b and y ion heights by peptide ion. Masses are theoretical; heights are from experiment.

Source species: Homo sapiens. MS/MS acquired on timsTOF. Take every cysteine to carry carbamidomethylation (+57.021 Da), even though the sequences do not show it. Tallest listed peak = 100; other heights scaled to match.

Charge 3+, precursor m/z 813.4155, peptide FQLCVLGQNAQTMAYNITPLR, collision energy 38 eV
[385.256, 56] <y3>
[389.218, 70] <b3>
[486.303, 100] <y4>
[549.249, 69] <b4>
[599.388, 45] <y5>
[648.317, 45] <b5>
[713.430, 51] <y6>
[761.401, 28] <b6>
[876.494, 39] <y7>
[946.482, 25] <b8>
[947.531, 58] <y8>
[1060.524, 52] <b9>
[1078.571, 49] <y9>
[1179.619, 58] <y10>
[1307.678, 35] <y11>
[1360.668, 39] <b12>

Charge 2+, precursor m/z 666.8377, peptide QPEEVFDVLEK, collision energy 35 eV
[389.239, 50] <y3>
[484.204, 43] <b4>
[488.308, 36] <y4>
[583.272, 50] <b5>
[603.335, 44] <y5>
[750.403, 100] <y6>
[845.368, 41] <b7>
[849.472, 62] <y7>
[978.514, 22] <y8>
[1107.557, 32] <y9>

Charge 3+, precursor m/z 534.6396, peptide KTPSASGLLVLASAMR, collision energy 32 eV
[377.197, 62] <y3>
[464.229, 59] <y4>
[485.272, 36] <b5>
[535.266, 61] <y5>
[572.304, 40] <b6>
[629.325, 37] <b7>
[648.350, 51] <y6>
[714.400, 40] <b15++>
[742.409, 91] <b8>
[747.418, 35] <y7>
[855.493, 13] <b9>
[860.502, 100] <y8>
[954.562, 13] <b10>

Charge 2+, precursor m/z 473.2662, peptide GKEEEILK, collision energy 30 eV
[260.197, 69] <y2>
[315.166, 44] <b3>
[373.281, 43] <y3>
[444.209, 39] <b4>
[502.324, 39] <y4>
[573.251, 53] <b5>
[631.366, 52] <y5>
[686.336, 44] <b6>
[760.409, 100] <y6>
[799.420, 38] <b7>

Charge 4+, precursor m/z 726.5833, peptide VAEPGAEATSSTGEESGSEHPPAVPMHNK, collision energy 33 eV
[300.155, 22] <b3>
[454.230, 31] <b5>
[495.763, 55] <y9++>
[525.267, 49] <b6>
[626.308, 36] <y5>
[654.309, 14] <b7>
[672.330, 41] <y12++>
[700.841, 51] <y13++>
[725.346, 100] <b8>
[744.357, 55] <y14++>
[796.413, 14] <y7>
[808.878, 24] <y15++>
[826.394, 8] <b9>
[873.399, 28] <y16++>
[893.466, 13] <y8>
[901.910, 35] <y17++>
[913.426, 46] <b10>
[952.434, 55] <y18++>
[990.519, 18] <y9>
[995.950, 25] <y19++>
[1000.458, 52] <b11>
[1039.466, 12] <y20++>
[1190.030, 28] <y23++>

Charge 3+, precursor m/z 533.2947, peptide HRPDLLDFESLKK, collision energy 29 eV
[253.627, 43] <b4++>
[310.169, 100] <b5++>
[424.225, 50] <b7++>
[433.735, 58] <y7++>
[497.759, 76] <b8++>
[506.247, 49] <b4>
[562.280, 92] <b9++>
[604.366, 57] <y5>
[619.331, 23] <b5>
[732.415, 36] <b6>
[751.435, 70] <y6>
[847.442, 21] <b7>
[866.462, 19] <y7>
[979.546, 9] <y8>

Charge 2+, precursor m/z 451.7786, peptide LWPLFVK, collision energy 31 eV
[246.181, 66] <y2>
[300.171, 55] <b2>
[393.250, 57] <y3>
[506.334, 30] <y4>
[603.386, 100] <y5>
[789.466, 52] <y6>

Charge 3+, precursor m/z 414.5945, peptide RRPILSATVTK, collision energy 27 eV
[248.160, 42] <y2>
[318.719, 44] <b5++>
[397.753, 35] <b7++>
[448.277, 100] <y4>
[448.277, 42] <b8++>
[497.811, 41] <b9++>
[519.314, 12] <y5>
[548.335, 18] <b10++>
[606.346, 14] <y6>
[794.500, 44] <b7>
[832.514, 24] <y8>
[895.547, 23] <b8>
[929.567, 23] <y9>

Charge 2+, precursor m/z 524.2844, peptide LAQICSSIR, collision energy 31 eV
[313.187, 52] <b3>
[375.235, 60] <y3>
[426.271, 78] <b4>
[462.267, 58] <y4>
[622.298, 100] <y5>
[735.382, 67] <y6>
[863.440, 58] <y7>
[873.450, 9] <b8>
[934.477, 19] <y8>

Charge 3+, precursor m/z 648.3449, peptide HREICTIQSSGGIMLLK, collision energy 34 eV
[348.666, 32] <b5++>
[399.190, 59] <b6++>
[504.321, 32] <y4>
[519.761, 69] <b8++>
[536.294, 72] <b4>
[563.277, 59] <b9++>
[663.815, 76] <b12++>
[674.427, 50] <y6>
[696.325, 39] <b5>
[720.357, 48] <b13++>
[731.448, 28] <y7>
[785.877, 58] <b14++>
[797.372, 32] <b6>
[818.480, 45] <y8>
[842.419, 34] <b15++>
[903.484, 13] <y16++>
[905.512, 100] <y9>
[910.456, 70] <b7>
[1033.571, 52] <y10>
[1125.547, 15] <b9>

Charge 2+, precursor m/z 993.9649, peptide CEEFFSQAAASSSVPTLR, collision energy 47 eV
[486.303, 59] <y4>
[566.192, 100] <b4>
[672.404, 44] <y6>
[713.260, 51] <b5>
[759.436, 50] <y7>
[846.468, 51] <y8>
[917.505, 88] <y9>

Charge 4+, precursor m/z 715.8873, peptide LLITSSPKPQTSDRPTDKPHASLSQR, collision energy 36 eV
[441.307, 100] <b4>
[448.241, 88] <y8++>
[512.288, 60] <y9++>
[661.363, 27] <y6>
[684.872, 8] <b13++>
[798.422, 46] <y7>
[895.474, 75] <y8>
[1011.012, 7] <y18++>
[1023.569, 54] <y9>
[1075.059, 36] <y19++>

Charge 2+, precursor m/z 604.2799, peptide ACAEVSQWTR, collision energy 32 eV
[462.246, 58] <y3>
[531.223, 100] <b5>
[590.305, 39] <y4>
[776.405, 68] <y6>
[905.448, 51] <y7>
[976.485, 9] <y8>

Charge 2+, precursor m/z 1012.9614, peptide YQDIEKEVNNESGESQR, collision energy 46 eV
[292.129, 100] <b2>
[407.156, 82] <b3>
[906.391, 100] <y8>
[906.420, 33] <b7>
[1119.532, 48] <b9>
[1248.545, 74] <y11>
[1376.640, 17] <y12>